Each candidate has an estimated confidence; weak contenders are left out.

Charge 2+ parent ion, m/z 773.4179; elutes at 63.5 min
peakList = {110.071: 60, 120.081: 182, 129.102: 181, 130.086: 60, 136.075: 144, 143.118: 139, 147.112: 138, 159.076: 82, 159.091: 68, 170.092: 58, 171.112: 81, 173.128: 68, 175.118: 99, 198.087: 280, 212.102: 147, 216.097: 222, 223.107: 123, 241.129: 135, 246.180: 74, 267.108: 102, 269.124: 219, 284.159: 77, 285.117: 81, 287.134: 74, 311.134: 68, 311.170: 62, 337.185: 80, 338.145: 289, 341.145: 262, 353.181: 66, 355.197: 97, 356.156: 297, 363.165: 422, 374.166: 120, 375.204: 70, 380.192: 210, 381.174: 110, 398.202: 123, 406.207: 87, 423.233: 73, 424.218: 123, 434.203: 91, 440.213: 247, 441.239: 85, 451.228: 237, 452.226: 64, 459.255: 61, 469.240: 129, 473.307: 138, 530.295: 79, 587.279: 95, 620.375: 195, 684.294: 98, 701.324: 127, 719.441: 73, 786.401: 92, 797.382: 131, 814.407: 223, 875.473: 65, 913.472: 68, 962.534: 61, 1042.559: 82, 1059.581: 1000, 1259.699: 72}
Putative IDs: {"GGTASIPNEVFNLVK": 0.99}
PTMs: none
Molecular formula: C69H112N18O22
Monoisotopic mass: 1544.8199 Da
Matched intensity: 50%
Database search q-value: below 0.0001
Protein match: Amino acid transporter transmembrane domain-containing protein (PTTT1_LOCUS35249, A0A8J9X5P1)
Ions assigned:
ion	m/z
immonium F	120.081
y1-18	129.102
y1-17	130.086
y1	147.112
b3-18	198.087
b3	216.097
y2	246.180
b4-18	269.124
b4	287.134
int(PNE)	341.145
b5-18	356.156
b5	374.166
int(FNL)	375.204
int(PNEV)	440.213
b6-18	469.240
y4	473.307
y9^2	530.295
int(PNEVF)	587.279
y5	620.375
int(PNEVFN)	701.324
y6	719.441
y8	962.534
y9-17	1042.559
y9	1059.581
y11	1259.699

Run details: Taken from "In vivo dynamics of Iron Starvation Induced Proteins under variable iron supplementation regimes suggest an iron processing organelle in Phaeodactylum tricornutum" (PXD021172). The sample originates from Phaeodactylum tricornutum. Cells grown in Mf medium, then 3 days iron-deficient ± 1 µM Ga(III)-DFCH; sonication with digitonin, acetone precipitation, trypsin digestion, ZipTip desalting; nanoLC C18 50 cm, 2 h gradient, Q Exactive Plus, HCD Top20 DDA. Sample details: material: cells. The proteins underwent trypsin digestion. Mass spectrometer used: Q Exactive Plus.